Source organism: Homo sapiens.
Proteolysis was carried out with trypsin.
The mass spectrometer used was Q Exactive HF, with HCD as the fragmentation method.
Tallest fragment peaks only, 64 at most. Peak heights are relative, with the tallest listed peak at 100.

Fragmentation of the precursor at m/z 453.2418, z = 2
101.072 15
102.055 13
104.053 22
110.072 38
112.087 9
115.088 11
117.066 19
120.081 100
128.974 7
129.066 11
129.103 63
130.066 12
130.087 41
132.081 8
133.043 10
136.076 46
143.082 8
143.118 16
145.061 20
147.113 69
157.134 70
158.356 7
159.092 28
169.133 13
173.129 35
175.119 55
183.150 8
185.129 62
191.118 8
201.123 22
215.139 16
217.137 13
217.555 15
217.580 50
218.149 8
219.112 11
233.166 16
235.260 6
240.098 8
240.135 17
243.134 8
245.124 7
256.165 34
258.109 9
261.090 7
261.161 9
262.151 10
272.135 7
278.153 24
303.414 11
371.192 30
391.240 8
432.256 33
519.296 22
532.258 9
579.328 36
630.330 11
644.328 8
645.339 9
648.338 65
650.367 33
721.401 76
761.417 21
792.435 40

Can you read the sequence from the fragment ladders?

The precursor at m/z 453.2418 with charge 2+ has a neutral mass of 904.469 Da.

Series: y; read from: C-terminus; start: water plus a proton (19.018):
y1 147.113: +128.095 = K
y2 278.153: +131.040 = M
y3 391.240: +113.087 = L/I
y4 519.296: +128.056 = Q
y5 648.338: +129.042 = E
y6 761.417: +113.079 = L/I
From: last y ion; to: whole peptide (MH+); difference: 144.06 = maybe G + S; order not shown

Together the steps give (144.06 Da)LEQLMK, with each open stretch written as its mass. Mass does not tell L from I, so L stands for either.

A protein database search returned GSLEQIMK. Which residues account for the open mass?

The gap of 144.06 is GS, calculated 144.053.
Its calculated mass is 904.469 Da, and the precursor gives 904.469.

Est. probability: 0.99
Fragment matches:
- 101.072: imm(Q)
- 102.055: imm(E)
- 104.053: imm(M)
- 117.066: a2
- 129.103: y1-H2O
- 130.087: y1-NH3
- 145.061: b2
- 147.113: y1
- 240.135: b3-H2O
- 278.153: y2
- 371.192: int. LEQ
- 391.240: y3
- 519.296: y4
- 630.330: y5-H2O
- 648.338: y5
- 761.417: y6
Probably mixed in: LAAAFAVSR [z=2] - y1 175.119, b2 185.129, b3 256.165, y2 262.151, y4 432.256, y5 579.328, y6 650.367, y7 721.401, y8 792.435